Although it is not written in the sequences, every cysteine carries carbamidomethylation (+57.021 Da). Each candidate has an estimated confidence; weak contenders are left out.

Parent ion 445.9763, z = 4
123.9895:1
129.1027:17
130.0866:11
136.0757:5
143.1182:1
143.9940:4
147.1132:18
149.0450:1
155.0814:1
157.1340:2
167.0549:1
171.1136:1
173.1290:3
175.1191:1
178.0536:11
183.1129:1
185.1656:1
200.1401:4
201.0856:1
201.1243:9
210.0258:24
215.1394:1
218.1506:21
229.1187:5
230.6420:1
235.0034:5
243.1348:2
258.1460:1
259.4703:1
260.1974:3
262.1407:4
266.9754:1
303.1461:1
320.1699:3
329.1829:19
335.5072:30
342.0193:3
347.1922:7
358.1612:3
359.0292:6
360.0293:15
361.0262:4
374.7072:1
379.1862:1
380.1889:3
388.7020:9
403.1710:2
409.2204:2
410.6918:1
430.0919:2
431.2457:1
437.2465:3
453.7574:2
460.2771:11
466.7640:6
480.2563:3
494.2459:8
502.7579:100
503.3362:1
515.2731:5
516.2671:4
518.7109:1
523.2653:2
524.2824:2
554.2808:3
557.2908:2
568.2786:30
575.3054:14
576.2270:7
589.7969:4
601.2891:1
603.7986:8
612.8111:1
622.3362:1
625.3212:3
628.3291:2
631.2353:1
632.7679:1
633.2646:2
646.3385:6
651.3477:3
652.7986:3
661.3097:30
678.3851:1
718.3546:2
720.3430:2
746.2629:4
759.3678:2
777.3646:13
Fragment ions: y1-H2O 129.1027, y1-NH3 130.0866, imm. Y 136.0757, y1 147.1132, y2-H2O 200.1401, int EA 201.0856, y2-NH3 201.1243, int LE-CO 215.1394, y2 218.1506, int LD 229.1187, y4 2+ 230.6420, int LE 243.1348, b5 3+ 259.4703, b2-NH3 303.1461, b2 320.1699, y3-H2O 329.1829, b7 3+ 335.5072, y3 347.1922, int DLE 358.1612, b8 3+ 379.1862, b5-NH3 2+ 380.1889, b5 2+ 388.7020, y4 460.2771, b7-NH3 2+ 494.2459, b7 2+ 502.7579, y5-H2O 557.2908, b8 2+ 568.2786, y5 575.3054, b9 2+ 603.7986, y6-H2O 628.3291, y6 646.3385, b10-NH3 2+ 652.7986, b10 2+ 661.3097, b5-NH3 759.3678
Peptide matches: {"YRYRHLDMADLEAK": 0.99}
Formula: C78H121N23O23S | Calculated mass: 1779.8726 Da | Error: +1.9 ppm | Neutral mass: 1779.876 Da

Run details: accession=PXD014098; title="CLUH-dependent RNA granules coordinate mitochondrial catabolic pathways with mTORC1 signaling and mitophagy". Source organism: Mus musculus. Experimental condition: material: primary hepatocytes; genotype: liver-specific Cluh knockout. Digestion enzyme: trypsin. Acquisition: HCD on Q Exactive.